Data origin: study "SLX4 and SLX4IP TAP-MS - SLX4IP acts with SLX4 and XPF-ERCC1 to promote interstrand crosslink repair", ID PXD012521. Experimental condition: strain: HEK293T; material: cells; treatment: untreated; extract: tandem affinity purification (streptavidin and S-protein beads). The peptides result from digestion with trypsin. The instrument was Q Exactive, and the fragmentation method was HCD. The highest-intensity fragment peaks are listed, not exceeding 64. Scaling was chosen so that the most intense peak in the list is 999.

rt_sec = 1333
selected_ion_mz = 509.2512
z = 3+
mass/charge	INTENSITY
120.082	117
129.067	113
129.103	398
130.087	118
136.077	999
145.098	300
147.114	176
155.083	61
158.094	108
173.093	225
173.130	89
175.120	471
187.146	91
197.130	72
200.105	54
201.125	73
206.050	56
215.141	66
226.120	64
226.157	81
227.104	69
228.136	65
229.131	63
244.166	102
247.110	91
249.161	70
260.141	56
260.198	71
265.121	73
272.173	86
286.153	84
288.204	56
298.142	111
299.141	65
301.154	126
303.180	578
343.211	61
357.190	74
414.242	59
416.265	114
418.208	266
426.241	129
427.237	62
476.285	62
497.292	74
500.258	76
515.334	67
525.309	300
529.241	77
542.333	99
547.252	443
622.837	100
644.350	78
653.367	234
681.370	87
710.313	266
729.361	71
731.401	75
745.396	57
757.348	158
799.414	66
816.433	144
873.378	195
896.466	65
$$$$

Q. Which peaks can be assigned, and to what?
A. y1 +R = 175.120, y3 +GA = 303.180, y4 +D = 418.208, y5 +E = 547.252, y6 +Y = 710.313, y7 +Y = 873.378, b2 +KP = 226.157, b4 +EA = 426.241, b5 +V = 525.309, b6 +Q = 653.367, b7 +Y = 816.433, y1-NH3 = 158.094, y2-NH3 = 229.131, y3-NH3 = 286.153, y5-H2O = 529.241, y5-H2O^2+ = 265.121, internal-GA = 129.067, internal-PE = 227.104, internal-VQ = 228.136, internal-PEA = 298.142, immonium Y = 136.077

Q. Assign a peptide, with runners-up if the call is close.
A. KPEAVQYYEDGAR [confident]

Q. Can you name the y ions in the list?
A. y1, y3, y4, y5, y6 and y7.

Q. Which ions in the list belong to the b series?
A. b2, b4, b5, b6 and b7.

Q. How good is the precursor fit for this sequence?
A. A theoretical m/z of 509.2476 puts the error at +7.1 ppm.

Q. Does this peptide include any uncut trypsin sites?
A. No, none.